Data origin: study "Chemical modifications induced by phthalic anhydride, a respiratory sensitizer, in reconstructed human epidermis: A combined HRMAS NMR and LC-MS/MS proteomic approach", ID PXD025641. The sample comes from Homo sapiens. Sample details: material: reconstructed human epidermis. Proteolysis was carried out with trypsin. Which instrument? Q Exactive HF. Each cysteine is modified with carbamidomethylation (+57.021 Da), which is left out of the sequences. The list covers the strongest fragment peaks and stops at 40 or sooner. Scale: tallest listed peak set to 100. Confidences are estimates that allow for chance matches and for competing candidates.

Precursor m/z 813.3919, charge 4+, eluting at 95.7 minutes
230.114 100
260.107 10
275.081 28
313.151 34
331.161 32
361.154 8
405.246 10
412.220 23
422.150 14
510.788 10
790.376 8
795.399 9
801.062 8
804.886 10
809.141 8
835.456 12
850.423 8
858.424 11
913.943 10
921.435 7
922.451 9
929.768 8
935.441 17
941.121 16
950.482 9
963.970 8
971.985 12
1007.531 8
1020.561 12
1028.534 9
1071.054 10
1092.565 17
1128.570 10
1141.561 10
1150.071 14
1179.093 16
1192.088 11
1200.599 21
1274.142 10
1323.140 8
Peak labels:
ion	m/z
b2	230.114
int(VC)	260.107
int(CN)	275.081
b3-H2O	313.151
b3	331.161
int(TVC)	361.154
y3	405.246
b4-H2O	412.220
int(CNF)	422.150
y9++	510.788
prec-NH3++++	809.141
y7	835.456
y14++	858.424
y15-NH3++	913.943
y15++	922.451
y24+++	941.121
y16++	971.985
y9	1020.561
y17++	1028.534
y19++	1092.565
y20-NH3++	1141.561
y20++	1150.071
y21-NH3++	1192.088
y21++	1200.599
y22++	1274.142
First choice: TQTVCNFTDGALVQHQEWDGKESTITR[+0.9840]K (moderate, 80%) / something else (very weak, 20%)